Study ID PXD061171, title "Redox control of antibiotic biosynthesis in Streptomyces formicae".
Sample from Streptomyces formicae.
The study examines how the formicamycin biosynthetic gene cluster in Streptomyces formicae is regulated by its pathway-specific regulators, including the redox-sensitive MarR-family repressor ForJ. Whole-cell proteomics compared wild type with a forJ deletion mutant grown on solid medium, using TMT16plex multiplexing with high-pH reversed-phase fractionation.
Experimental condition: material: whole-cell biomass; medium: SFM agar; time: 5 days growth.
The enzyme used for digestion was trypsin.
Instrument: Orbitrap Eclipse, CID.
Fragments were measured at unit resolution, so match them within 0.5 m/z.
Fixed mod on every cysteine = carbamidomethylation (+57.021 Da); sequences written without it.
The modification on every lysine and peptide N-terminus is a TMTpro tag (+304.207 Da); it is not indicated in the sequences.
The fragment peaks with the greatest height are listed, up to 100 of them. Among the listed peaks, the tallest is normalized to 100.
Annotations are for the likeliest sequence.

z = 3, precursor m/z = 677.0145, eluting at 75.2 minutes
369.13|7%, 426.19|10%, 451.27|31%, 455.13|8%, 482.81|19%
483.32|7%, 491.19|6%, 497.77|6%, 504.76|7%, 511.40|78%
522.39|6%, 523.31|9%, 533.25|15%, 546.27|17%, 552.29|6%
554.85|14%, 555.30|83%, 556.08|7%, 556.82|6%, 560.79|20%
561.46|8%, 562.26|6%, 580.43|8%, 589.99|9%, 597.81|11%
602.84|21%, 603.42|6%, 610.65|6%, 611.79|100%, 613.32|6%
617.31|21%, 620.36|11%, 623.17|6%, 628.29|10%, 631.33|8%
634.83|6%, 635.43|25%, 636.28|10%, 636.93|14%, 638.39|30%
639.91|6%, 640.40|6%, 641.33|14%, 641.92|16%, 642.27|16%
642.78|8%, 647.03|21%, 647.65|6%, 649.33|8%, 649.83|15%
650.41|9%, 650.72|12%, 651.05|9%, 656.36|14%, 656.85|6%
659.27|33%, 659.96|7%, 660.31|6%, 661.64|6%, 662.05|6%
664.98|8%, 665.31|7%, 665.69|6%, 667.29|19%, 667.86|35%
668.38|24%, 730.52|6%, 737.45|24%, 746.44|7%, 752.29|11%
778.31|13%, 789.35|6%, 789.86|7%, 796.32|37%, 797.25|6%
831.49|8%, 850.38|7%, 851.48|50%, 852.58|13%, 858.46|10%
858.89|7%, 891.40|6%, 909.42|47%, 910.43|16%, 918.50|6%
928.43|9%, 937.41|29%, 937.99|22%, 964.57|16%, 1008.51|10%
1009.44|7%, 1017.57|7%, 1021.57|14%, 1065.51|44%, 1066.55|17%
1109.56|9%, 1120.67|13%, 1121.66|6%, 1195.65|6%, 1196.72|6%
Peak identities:
  451.27 y4
  667.29 y6 +SE
  796.32 y7 +E
  909.42 y8 +I
  455.13 y8++
  1008.51 y9 +V
  504.76 y9++
  1065.51 y10 +G
  533.25 y10++
  589.99 y11++ +I
  647.03 y12++ +N
  638.39 b3 +ADF
  737.45 b4 +V
  851.48 b5 +N
  964.57 b6 +I
  1021.57 b7 +G
  511.40 b7++
  1120.67 b8 +V
  560.79 b8++
  617.31 b9++ +I
  858.46 b13++
  937.41 b15++ +GT
  649.33 y6-H2O
  778.31 y7-H2O
  891.40 y8-H2O
  620.36 b3-H2O
  797.25 y7 13C
  852.58 b5 13C
  910.43 y8 13C
  1009.44 y9 13C
  1066.55 y10 13C
  1121.66 b8 13C
Putative peptide: ADFVNIGVIESEHGTH - 99%
Elemental formula: C83[13C]7H138N22[15N]2O29; Calculated mass: 2028.0237 Da; Precursor mass error: -1.0 ppm; Share of listed intensity explained: 43%; Bond coverage: 11 of 15; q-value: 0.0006; Species: Streptomyces formicae; Specificity: one end was not made by the enzyme; Residues the ladder does not order: A1-F3, S11-E12, G14-T15